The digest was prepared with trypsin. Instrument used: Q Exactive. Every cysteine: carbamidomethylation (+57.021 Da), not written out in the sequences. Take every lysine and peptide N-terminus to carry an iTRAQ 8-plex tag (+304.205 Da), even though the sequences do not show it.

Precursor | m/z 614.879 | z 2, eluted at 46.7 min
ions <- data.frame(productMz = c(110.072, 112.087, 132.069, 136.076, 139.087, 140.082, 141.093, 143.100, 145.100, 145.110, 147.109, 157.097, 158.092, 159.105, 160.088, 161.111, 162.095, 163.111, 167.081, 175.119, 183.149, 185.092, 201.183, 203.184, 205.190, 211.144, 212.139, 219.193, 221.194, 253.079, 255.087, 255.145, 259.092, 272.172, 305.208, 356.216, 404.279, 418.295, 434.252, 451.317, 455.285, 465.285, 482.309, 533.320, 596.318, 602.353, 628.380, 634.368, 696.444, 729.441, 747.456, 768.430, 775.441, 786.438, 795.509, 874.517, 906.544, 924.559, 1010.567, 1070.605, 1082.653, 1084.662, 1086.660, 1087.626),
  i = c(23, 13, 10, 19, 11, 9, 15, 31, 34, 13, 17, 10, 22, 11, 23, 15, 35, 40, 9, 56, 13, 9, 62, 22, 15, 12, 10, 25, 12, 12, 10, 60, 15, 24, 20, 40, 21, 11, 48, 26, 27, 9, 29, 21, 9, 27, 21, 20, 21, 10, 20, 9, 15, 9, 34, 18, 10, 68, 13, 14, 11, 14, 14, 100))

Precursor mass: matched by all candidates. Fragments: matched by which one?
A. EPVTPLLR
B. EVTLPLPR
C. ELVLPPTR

Selected: B, EVTLPLPR. For the b and y ions, the match counts are 3 for A, 9 for B and 3 for C.

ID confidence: secure, 99%
Annotation:
112.087  imm(R-NH3)
158.092  y1-NH3
175.119  y1
255.145  y2-NH3
272.172  y2
434.252  b1
465.285  y4-NH3
482.309  y4
533.320  b2
634.368  b3
696.444  y6
729.441  b4-H2O
747.456  b4
795.509  y7